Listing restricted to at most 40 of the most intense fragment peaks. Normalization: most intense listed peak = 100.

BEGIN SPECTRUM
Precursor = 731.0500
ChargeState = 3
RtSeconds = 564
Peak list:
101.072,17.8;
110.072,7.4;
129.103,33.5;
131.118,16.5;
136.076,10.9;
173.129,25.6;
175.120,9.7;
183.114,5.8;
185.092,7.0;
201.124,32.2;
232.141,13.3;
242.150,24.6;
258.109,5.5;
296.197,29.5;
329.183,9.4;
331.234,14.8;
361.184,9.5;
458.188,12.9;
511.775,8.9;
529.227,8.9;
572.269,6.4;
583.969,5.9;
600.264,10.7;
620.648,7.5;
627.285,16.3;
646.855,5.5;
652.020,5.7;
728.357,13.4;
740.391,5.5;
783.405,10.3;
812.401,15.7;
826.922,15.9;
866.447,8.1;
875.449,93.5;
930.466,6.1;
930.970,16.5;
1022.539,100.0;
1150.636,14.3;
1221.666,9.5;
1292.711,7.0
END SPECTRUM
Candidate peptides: {"LSLQPSSGEAAKPLGKHEEGR": 0.90}
Elemental formula: C93H155N29O32 | Calculated mass: 2190.1393 Da | Precursor mass error: -5.1 ppm | Matched intensity: 81% | Protein: Pro-interleukin-16 (IL16, Q14005) | Position in protein: 862-882 | Observed mass: 2190.128 Da | Residues the ladder does not order: L1-S2, L3-Q4, S7-E9, P13-L14, G15-K16, H17-E18
Fragment ions: y9 1022.539; y17²⁺ 875.449; b2 201.124; b3-H2O 296.197; a2 173.129; int LQ 242.150; imm. Q 101.072; y18-NH3²⁺ 930.970; y5 627.285; y16²⁺ 826.922; y7 812.401; y10 1150.636; y2 232.141; int PSSGE 458.188; y15²⁺ 783.405; y1 175.120; y11 1221.666; y3 361.184; int SLQ 329.183; y9²⁺ 511.775; int PSSGEA 529.227; y17-H2O²⁺ 866.447; imm. H 110.072; y12 1292.711; int PS 185.092; y18-H2O²⁺ 930.466; b2-H2O 183.114; int GEA 258.109; y12²⁺ 646.855

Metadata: Organism(s): Homo sapiens. Sample conditions: material: peripheral blood mononuclear cells; treatment: inflammatory stimulation; extract: nuclear proteins; method: Q Exactive LC-MS/MS. Proteins were cut into peptides with trypsin. Precursors were fragmented using HCD.